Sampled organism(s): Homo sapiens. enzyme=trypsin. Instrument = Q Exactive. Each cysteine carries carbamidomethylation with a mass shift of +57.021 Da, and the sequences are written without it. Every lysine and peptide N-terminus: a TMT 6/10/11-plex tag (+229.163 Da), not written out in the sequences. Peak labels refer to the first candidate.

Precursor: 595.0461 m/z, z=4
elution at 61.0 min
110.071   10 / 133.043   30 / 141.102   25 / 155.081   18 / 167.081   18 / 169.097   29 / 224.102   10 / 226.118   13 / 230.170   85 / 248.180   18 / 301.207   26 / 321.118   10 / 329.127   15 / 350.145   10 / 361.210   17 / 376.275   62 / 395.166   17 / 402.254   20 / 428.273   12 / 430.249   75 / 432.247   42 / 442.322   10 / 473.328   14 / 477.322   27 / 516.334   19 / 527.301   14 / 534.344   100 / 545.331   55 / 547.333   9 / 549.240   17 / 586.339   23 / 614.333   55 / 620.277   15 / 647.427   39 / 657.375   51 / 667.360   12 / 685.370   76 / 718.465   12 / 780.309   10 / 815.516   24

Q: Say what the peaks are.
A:
376.275: y1 +K
477.322: y2 +T
534.344: y3 +G
647.427: y4 +L
718.465: y5 +A
815.516: y6 +P
301.207: b1 +A
430.249: b2 +E
527.301: b3 +P
614.333: b4 +S
685.370: b5 +A
516.334: y3-18
667.360: b5-18
402.254: a2
586.339: a4
657.375: a5
141.102: int AP-28
155.081: int PG
169.097: int AP
226.118: int APG
329.127: int ACP
133.043: imm C(cam)
230.170: cleaved tag

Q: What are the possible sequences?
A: AEPSAPGGGGS[Phospho]PGACPALGTK
Confidence in the match: 99%

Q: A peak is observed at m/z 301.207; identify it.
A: Assignment for m/z 301.207: b1, i.e. the first residue (A), charge 1+.

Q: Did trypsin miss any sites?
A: It has none.

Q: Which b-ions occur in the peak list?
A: b1, b2, b3, b4 and b5.